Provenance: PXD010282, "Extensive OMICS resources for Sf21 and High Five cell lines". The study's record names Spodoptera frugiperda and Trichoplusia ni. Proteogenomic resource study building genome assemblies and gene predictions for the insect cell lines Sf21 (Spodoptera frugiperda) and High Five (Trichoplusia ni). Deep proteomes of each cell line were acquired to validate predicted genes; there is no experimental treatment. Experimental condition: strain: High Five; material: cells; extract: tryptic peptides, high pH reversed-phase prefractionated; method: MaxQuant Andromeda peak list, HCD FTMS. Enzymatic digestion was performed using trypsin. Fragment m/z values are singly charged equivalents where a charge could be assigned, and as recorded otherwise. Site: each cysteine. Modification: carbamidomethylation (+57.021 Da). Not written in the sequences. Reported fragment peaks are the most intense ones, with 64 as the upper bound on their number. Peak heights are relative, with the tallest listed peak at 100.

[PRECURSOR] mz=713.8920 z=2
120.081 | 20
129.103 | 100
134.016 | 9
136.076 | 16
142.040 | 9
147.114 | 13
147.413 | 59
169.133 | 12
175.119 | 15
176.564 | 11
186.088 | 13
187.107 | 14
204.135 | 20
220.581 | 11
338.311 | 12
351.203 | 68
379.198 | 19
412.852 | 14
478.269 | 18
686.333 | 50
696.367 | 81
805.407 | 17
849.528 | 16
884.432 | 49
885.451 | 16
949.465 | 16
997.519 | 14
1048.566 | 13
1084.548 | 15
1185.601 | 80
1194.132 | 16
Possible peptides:
1) KLTSLGMPTFFGK (very strong, 99%)
Error: +0.3 ppm; Explained intensity: 57%; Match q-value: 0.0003; Protein match: non-specific serine/threonine protein kinase (LOC113497658, A0A7E5VXX4); Location: 105-117; Species: Trichoplusia ni
Identified fragments:
120.081 | 20 "imm. F"
129.103 | 100 "y1-H2O"
134.016 | 9 "none"
136.076 | 16 "none"
142.040 | 9 "none"
147.114 | 13 "y1"
147.413 | 59 "none"
169.133 | 12 "none"
175.119 | 15 "none"
176.564 | 11 "none"
186.088 | 13 "none"
187.107 | 14 "y2-NH3"
204.135 | 20 "y2"
220.581 | 11 "none"
338.311 | 12 "none"
351.203 | 68 "y3"
379.198 | 19 "none"
412.852 | 14 "none"
478.269 | 18 "none"
686.333 | 50 "none"
696.367 | 81 "y6"
805.407 | 17 "none"
849.528 | 16 "none"
884.432 | 49 "y8"
885.451 | 16 "none"
949.465 | 16 "none"
997.519 | 14 "y9"
1048.566 | 13 "none"
1084.548 | 15 "y10"
1185.601 | 80 "y11"
1194.132 | 16 "none"